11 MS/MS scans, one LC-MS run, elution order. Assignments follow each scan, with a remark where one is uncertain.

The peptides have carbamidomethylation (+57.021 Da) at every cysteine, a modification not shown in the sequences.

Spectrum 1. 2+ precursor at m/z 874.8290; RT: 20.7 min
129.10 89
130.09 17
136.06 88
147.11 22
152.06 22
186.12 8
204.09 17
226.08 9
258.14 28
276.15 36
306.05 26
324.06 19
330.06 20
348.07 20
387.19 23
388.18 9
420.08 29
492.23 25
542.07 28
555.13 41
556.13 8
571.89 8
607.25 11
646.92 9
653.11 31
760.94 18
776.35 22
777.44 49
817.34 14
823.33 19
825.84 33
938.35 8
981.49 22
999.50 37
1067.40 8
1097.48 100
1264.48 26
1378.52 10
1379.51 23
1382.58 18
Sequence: SGKNS[Phospho]QEDSEDSEEK 98%
Assigned peaks:
129.10 89 y1-H2O
130.09 17 y1-NH3
136.06 88 ?
147.11 22 y1
152.06 22 ?
186.12 8 ?
204.09 17 ?
226.08 9 ?
258.14 28 y2-H2O
276.15 36 y2
306.05 26 ?
324.06 19 ?
330.06 20 ?
348.07 20 ?
387.19 23 b4
388.18 9 ?
420.08 29 ?
492.23 25 y4
542.07 28 ?
555.13 41 ?
556.13 8 ?
571.89 8 ?
607.25 11 y5
646.92 9 ?
653.11 31 ?
760.94 18 ?
776.35 22 ?
777.44 49 ?
817.34 14 ?
823.33 19 y7
825.84 33 precursor-H3PO4^2+
938.35 8 y8
981.49 22 ?
999.50 37 ?
1067.40 8 y9
1097.48 100 ?
1264.48 26 y11-H3PO4
1378.52 10 y12-H3PO4
1379.51 23 ?
1382.58 18 ?

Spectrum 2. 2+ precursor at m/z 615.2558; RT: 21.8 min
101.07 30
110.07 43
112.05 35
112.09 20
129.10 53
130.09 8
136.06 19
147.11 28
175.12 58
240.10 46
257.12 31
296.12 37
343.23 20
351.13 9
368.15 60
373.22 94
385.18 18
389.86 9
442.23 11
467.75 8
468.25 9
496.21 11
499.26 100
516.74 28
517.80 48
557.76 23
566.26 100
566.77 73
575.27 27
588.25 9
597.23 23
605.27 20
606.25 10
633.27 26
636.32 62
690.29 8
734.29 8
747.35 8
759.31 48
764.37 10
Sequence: [Gln->pyro-Glu]-QQQQHGS[Phospho]PTR 99%
Assigned peaks:
101.07 30 immonium Q
110.07 43 immonium H
112.05 35 ?
112.09 20 immonium R-NH3
129.10 53 ?
130.09 8 ?
136.06 19 ?
147.11 28 ?
175.12 58 y1
240.10 46 b2
257.12 31 int(QQ)
296.12 37 ?
343.23 20 ?
351.13 9 b3-NH3
368.15 60 b3
373.22 94 y3
385.18 18 int(QQQ)
389.86 9 ?
442.23 11 y4-H3PO4
467.75 8 ?
468.25 9 ?
496.21 11 b4
499.26 100 y5-H3PO4
516.74 28 ?
517.80 48 ?
557.76 23 ?
566.26 100 precursor-H3PO4^2+
566.77 73 ?
575.27 27 ?
588.25 9 ?
597.23 23 y5
605.27 20 a5
606.25 10 precursor-H2O^2+
633.27 26 b5
636.32 62 y6-H3PO4
690.29 8 b6
734.29 8 y6
747.35 8 ?
759.31 48 b7-H3PO4
764.37 10 y7-H3PO4

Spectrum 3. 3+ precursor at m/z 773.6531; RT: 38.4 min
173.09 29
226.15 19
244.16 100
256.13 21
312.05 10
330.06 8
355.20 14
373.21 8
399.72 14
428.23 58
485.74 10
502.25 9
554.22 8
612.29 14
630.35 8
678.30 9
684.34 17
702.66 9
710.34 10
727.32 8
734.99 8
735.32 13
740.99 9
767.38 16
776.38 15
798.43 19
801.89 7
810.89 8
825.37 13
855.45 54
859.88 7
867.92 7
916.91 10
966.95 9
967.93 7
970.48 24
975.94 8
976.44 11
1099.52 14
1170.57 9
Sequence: ATTDNS[Phospho]PSS[Phospho]KAEDGPAKEEPK 80%; or ATTDNS[Phospho]PS[Phospho]SKAEDGPAKEEPK 15%
Same sequence; the site is what is uncertain.
Assigned peaks under the best match:
173.09 29 b2
226.15 19 y2-H2O
244.16 100 y2
256.13 21 b3-H2O
312.05 10 ?
330.06 8 ?
355.20 14 y3-H2O
373.21 8 y3
399.72 14 y7^2+
428.23 58 y8^2+
485.74 10 y9^2+
502.25 9 y4
554.22 8 ?
612.29 14 ?
630.35 8 y5
678.30 9 ?
684.34 17 ?
702.66 9 ?
710.34 10 ?
727.32 8 ?
734.99 8 ?
735.32 13 ?
740.99 9 precursor-H3PO4^3+
767.38 16 ?
776.38 15 y15-H3PO4^2+
798.43 19 y7
801.89 7 ?
810.89 8 ?
825.37 13 y15^2+
855.45 54 y8
859.88 7 y16-H3PO4^2+
867.92 7 ?
916.91 10 y17-H3PO4^2+
966.95 9 ?
967.93 7 ?
970.48 24 y9
975.94 8 ?
976.44 11 ?
1099.52 14 y10
1170.57 9 y11

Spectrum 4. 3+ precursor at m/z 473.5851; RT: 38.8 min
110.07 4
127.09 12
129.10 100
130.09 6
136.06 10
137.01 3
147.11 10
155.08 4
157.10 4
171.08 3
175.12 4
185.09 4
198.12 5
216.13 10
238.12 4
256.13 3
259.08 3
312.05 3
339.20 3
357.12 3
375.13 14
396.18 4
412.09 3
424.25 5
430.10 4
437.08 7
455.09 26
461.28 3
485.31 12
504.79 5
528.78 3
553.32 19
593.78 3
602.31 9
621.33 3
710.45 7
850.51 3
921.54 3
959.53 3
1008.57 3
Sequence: SKPSAAS[Phospho]PKPGALK 99%
Assigned peaks:
110.07 4 ?
127.09 12 ?
129.10 100 y1-H2O
130.09 6 y1-NH3
136.06 10 ?
137.01 3 ?
147.11 10 y1
155.08 4 ?
157.10 4 b3^2+
171.08 3 ?
175.12 4 ?
185.09 4 ?
198.12 5 b2-H2O
216.13 10 b2
238.12 4 int(PSA-H2O)
256.13 3 int(PSA)
259.08 3 ?
312.05 3 ?
339.20 3 int(PGAL)
357.12 3 ?
375.13 14 ?
396.18 4 ?
412.09 3 ?
424.25 5 ?
430.10 4 ?
437.08 7 ?
455.09 26 ?
461.28 3 y10-H3PO4^2+
485.31 12 y5
504.79 5 y11-H3PO4^2+
528.78 3 ?
553.32 19 y12-H3PO4^2+
593.78 3 ?
602.31 9 y12^2+
621.33 3 ?
710.45 7 y7
850.51 3 y9-H3PO4
921.54 3 y10-H3PO4
959.53 3 ?
1008.57 3 y11-H3PO4

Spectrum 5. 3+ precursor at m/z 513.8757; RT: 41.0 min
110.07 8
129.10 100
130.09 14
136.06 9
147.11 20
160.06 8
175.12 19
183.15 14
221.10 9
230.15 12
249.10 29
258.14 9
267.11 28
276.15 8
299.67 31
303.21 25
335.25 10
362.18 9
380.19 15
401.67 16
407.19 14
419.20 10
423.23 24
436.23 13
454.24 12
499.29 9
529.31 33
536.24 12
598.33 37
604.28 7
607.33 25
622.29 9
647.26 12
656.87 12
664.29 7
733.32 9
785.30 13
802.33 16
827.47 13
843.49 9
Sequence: EHLGQGSS[Phospho]QEMEK 60%; or EHLGQGS[Phospho]SQEMEK 35%
Same sequence; the site is what is uncertain.
Assigned peaks under the best match:
110.07 8 immonium H
129.10 100 y1-H2O
130.09 14 y1-NH3
136.06 9 ?
147.11 20 y1
160.06 8 ?
175.12 19 ?
183.15 14 ?
221.10 9 ?
230.15 12 ?
249.10 29 b2-H2O
258.14 9 y2-H2O
267.11 28 b2
276.15 8 y2
299.67 31 ?
303.21 25 ?
335.25 10 ?
362.18 9 b3-H2O
380.19 15 b3
401.67 16 ?
407.19 14 y3
419.20 10 b4-H2O
423.23 24 ?
436.23 13 int(HLGQ)
454.24 12 ?
499.29 9 ?
529.31 33 ?
536.24 12 y4
598.33 37 ?
604.28 7 b6-H2O
607.33 25 ?
622.29 9 b6
647.26 12 y5-NH3
656.87 12 ?
664.29 7 y5
733.32 9 y6-H3PO4
785.30 13 ?
802.33 16 ?
827.47 13 ?
843.49 9 ?

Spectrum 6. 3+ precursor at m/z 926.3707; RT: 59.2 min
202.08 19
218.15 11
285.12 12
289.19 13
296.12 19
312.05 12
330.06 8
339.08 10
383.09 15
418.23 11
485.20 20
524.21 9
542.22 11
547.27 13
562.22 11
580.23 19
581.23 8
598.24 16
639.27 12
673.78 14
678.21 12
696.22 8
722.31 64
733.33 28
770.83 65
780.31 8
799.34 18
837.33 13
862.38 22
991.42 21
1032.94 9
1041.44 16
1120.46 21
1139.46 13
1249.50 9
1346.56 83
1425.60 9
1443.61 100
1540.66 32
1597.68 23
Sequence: NST[Phospho]PSEPDSGQGPPPEEEEGEEEAAK 90%; or NS[Phospho]TPSEPDSGQGPPPEEEEGEEEAAK 5%
Same sequence; the site is what is uncertain.
Assigned peaks under the best match:
202.08 19 b2
218.15 11 y2
285.12 12 b3-H3PO4
289.19 13 y3
296.12 19 ?
312.05 12 ?
330.06 8 ?
339.08 10 ?
383.09 15 b3
418.23 11 y4
485.20 20 int(PDSGQ)
524.21 9 ?
542.22 11 int(PDSGQG)
547.27 13 y5
562.22 11 ?
580.23 19 ?
581.23 8 ?
598.24 16 b6-H3PO4
639.27 12 ?
673.78 14 y12^2+
678.21 12 b6-H2O
696.22 8 b6
722.31 64 y13^2+
733.33 28 y7
770.83 65 y14^2+
780.31 8 ?
799.34 18 y15^2+
837.33 13 ?
862.38 22 y8
991.42 21 y9
1032.94 9 y20-NH3^2+
1041.44 16 y20^2+
1120.46 21 y10
1139.46 13 b12-H3PO4
1249.50 9 y11
1346.56 83 y12
1425.60 9 y13-H2O
1443.61 100 y13
1540.66 32 y14
1597.68 23 y15

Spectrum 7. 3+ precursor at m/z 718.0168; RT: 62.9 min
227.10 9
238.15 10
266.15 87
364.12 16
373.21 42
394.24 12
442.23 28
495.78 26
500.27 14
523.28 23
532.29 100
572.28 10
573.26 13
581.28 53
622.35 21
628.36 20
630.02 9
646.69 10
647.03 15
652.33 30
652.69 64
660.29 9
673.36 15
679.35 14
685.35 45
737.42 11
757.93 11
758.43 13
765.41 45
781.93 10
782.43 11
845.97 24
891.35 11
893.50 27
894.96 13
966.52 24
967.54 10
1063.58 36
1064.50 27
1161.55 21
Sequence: S[Phospho]PVKEEIKPPAEVKS[Phospho]PEK 99%
Assigned peaks:
227.10 9 int(PE)
238.15 10 ?
266.15 87 b3-H3PO4
364.12 16 b3
373.21 42 y3
394.24 12 b4-H3PO4
442.23 28 y4-H3PO4
495.78 26 b9-H3PO4^2+
500.27 14 int(KEEI)
523.28 23 b5-H3PO4
532.29 100 y10-H3PO4^2+
572.28 10 y10-H2O^2+
573.26 13 ?
581.28 53 y10^2+
622.35 21 int(PPAEVK)
628.36 20 ?
630.02 9 ?
646.69 10 ?
647.03 15 ?
652.33 30 b6-H3PO4
652.69 64 ?
660.29 9 ?
673.36 15 ?
679.35 14 ?
685.35 45 precursor-H3PO4^3+
737.42 11 ?
757.93 11 b14-H3PO4^2+
758.43 13 b14-H3PO4^2+ isotope
765.41 45 b7-H3PO4
781.93 10 y14-H3PO4^2+
782.43 11 y14-H3PO4^2+ isotope
845.97 24 y15-H3PO4^2+
891.35 11 ?
893.50 27 b8-H3PO4
894.96 13 y15^2+
966.52 24 y9-H3PO4
967.54 10 ?
1063.58 36 y10-H3PO4
1064.50 27 y9
1161.55 21 y10

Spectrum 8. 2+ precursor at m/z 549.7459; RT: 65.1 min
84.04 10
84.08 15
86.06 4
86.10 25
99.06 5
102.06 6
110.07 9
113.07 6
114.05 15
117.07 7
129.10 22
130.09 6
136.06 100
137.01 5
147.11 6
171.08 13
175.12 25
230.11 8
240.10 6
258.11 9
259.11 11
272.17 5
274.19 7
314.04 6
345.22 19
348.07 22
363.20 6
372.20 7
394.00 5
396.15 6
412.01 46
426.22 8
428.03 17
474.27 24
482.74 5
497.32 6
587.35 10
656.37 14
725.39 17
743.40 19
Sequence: [Acetyl]-AGSSS[Phospho]LEAVR 95%
Assigned peaks:
84.04 10 immonium E-H2O
84.08 15 ?
86.06 4 a1
86.10 25 immonium L/I
99.06 5 ?
102.06 6 immonium E
110.07 9 ?
113.07 6 ?
114.05 15 b1
117.07 7 ?
129.10 22 ?
130.09 6 ?
136.06 100 ?
137.01 5 ?
147.11 6 ?
171.08 13 b2
175.12 25 y1
230.11 8 a3
240.10 6 b3-H2O
258.11 9 b3
259.11 11 ?
272.17 5 ?
274.19 7 y2
314.04 6 ?
345.22 19 y3
348.07 22 ?
363.20 6 ?
372.20 7 y7-H3PO4^2+
394.00 5 ?
396.15 6 ?
412.01 46 ?
426.22 8 ?
428.03 17 ?
474.27 24 y4
482.74 5 ?
497.32 6 ?
587.35 10 y5
656.37 14 y6-H3PO4
725.39 17 ?
743.40 19 y7-H3PO4

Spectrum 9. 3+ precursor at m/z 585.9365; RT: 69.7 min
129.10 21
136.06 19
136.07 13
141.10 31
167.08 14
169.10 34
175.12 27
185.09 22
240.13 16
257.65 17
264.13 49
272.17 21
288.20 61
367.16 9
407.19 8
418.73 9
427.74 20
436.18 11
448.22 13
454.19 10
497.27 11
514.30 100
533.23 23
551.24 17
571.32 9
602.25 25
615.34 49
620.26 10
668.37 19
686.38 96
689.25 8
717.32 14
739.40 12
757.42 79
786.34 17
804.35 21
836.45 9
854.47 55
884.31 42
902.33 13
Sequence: SPS[Phospho]PPPDGSPAATPEIR 60%; or S[Phospho]PSPPPDGSPAATPEIR 35%
Same sequence; the site is what is uncertain.
Assigned peaks under the best match:
129.10 21 ?
136.06 19 ?
136.07 13 ?
141.10 31 int(PA-CO)
167.08 14 b2-H2O
169.10 34 int(PA)
175.12 27 y1
185.09 22 b2
240.13 16 int(PAA)
257.65 17 y4^2+
264.13 49 ?
272.17 21 ?
288.20 61 y2
367.16 9 int(PPDG)
407.19 8 int(PPPD)
418.73 9 y8-H2O^2+
427.74 20 y8^2+
436.18 11 ?
448.22 13 b5-H3PO4
454.19 10 int(PPDGS)
497.27 11 y4-NH3
514.30 100 y4
533.23 23 ?
551.24 17 int(PPPDGS)
571.32 9 ?
602.25 25 ?
615.34 49 y5
620.26 10 ?
668.37 19 y6-H2O
686.38 96 y6
689.25 8 ?
717.32 14 b8-H3PO4
739.40 12 y7-H2O
757.42 79 y7
786.34 17 ?
804.35 21 b9-H3PO4
836.45 9 y8-H2O
854.47 55 y8
884.31 42 b9-H2O
902.33 13 b9

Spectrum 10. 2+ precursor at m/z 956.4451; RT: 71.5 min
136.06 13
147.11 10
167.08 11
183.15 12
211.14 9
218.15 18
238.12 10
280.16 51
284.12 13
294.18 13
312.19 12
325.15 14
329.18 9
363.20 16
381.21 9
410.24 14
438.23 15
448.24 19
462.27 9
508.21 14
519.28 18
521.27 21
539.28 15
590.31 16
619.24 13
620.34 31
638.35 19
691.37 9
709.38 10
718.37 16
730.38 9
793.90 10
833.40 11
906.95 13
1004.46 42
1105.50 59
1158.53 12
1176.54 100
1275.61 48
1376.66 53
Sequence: TGS[Phospho]PLTVATGNDQAATEAK 80%; or T[Phospho]GSPLTVATGNDQAATEAK 5%
Same sequence; the site is what is uncertain.
Assigned peaks under the best match:
136.06 13 ?
147.11 10 y1
167.08 11 ?
183.15 12 int(PL-CO)
211.14 9 int(PL)
218.15 18 y2
238.12 10 ?
280.16 51 ?
284.12 13 ?
294.18 13 int(PLT-H2O)
312.19 12 int(PLT)
325.15 14 b4-H3PO4
329.18 9 y3-H2O
363.20 16 ?
381.21 9 ?
410.24 14 ?
438.23 15 b5-H3PO4
448.24 19 y4
462.27 9 ?
508.21 14 ?
519.28 18 y5
521.27 21 ?
539.28 15 b6-H3PO4
590.31 16 y6
619.24 13 b6-H2O
620.34 31 ?
638.35 19 b7-H3PO4
691.37 9 ?
709.38 10 b8-H3PO4
718.37 16 y7
730.38 9 ?
793.90 10 y16^2+
833.40 11 y8
906.95 13 ?
1004.46 42 y10
1105.50 59 y11
1158.53 12 y12-H2O
1176.54 100 y12
1275.61 48 y13
1376.66 53 y14

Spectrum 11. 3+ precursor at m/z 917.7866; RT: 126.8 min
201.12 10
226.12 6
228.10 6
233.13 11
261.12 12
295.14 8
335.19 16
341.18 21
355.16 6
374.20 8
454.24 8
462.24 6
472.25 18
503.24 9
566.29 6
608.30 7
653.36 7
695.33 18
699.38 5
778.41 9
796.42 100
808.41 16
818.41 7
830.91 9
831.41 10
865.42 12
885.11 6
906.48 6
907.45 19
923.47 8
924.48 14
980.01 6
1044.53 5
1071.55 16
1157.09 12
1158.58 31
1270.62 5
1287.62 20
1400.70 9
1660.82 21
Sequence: LSAS[Phospho]PQELGKPYLESFQPNLHSTK 98%
Assigned peaks:
201.12 10 b2
226.12 6 int(PQ)
228.10 6 ?
233.13 11 int(PY-CO)
261.12 12 int(PY)
295.14 8 ?
335.19 16 y3
341.18 21 b4-H3PO4
355.16 6 int(PQE)
374.20 8 int(PYL)
454.24 8 y4-H2O
462.24 6 int(PNLH)
472.25 18 y4
503.24 9 int(PYLE)
566.29 6 b6-H3PO4
608.30 7 ?
653.36 7 int(PQELGK)
695.33 18 b7-H3PO4
699.38 5 y6
778.41 9 y7-H2O
796.42 100 y7
808.41 16 b8-H3PO4
818.41 7 ?
830.91 9 y14^2+
831.41 10 y14^2+ isotope
865.42 12 ?
885.11 6 precursor-H3PO4^3+
906.48 6 y8-H2O
907.45 19 y8-NH3
923.47 8 y16^2+
924.48 14 y8
980.01 6 y17^2+
1044.53 5 y18^2+
1071.55 16 y9
1157.09 12 y20^2+
1158.58 31 y10
1270.62 5 y23-H3PO4^2+
1287.62 20 y11
1400.70 9 y12
1660.82 21 y14

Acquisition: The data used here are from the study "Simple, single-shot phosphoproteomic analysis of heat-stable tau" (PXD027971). Organisms in this study: Macaca mulatta and Rattus norvegicus. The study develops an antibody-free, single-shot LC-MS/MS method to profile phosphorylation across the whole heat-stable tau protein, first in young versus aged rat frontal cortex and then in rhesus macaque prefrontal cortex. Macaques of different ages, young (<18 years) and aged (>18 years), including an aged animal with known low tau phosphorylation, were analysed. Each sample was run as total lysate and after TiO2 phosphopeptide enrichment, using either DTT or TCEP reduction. Cleaved with trypsin. The instrument was Q Exactive.